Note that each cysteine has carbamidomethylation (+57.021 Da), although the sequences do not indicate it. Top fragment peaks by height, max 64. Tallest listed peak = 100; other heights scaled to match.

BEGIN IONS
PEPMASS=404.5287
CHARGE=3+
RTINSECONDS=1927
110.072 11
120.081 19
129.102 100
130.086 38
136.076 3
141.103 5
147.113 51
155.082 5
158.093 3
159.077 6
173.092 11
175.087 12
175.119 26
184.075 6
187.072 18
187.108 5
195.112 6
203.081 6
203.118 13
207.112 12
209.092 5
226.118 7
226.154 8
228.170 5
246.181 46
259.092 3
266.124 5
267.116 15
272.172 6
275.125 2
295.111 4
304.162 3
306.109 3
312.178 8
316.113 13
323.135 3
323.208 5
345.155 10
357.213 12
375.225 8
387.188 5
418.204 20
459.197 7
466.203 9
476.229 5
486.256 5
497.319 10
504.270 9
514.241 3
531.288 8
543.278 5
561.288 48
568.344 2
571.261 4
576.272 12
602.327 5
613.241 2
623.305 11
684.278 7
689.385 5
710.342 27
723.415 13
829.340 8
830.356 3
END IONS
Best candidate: M(+15.99)FNNKGEEVK (very high, 99%)
Mods: oxidation on M1
Elemental formula: C51H82N14O18S
Matched intensity: 53%
Source protein: Protein OSCP1 (OSCP1, Q8WVF1)
Protein's organism: Homo sapiens
Peak labels: y1 (147.113), y2 (246.181), y3 (375.225), y4 (504.270), y5 (561.288), y6 (689.385), b2 (295.111), y1-H2O (129.102), y1-NH3 (130.086), y2-H2O (228.170), y3-H2O (357.213), y4-H2O (486.256), y5-H2O (543.278), b3-CH4SO (345.155), b4-CH4SO (459.197), a2 (267.116), internal GEE (316.113), imm(F) (120.081)

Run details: The biological material was derived from Homo sapiens. Conditions of this sample: strain: HEK293T; material: cells; method: Q Exactive, data-dependent MS/MS. For digestion, trypsin was used. Fragmentation used: HCD.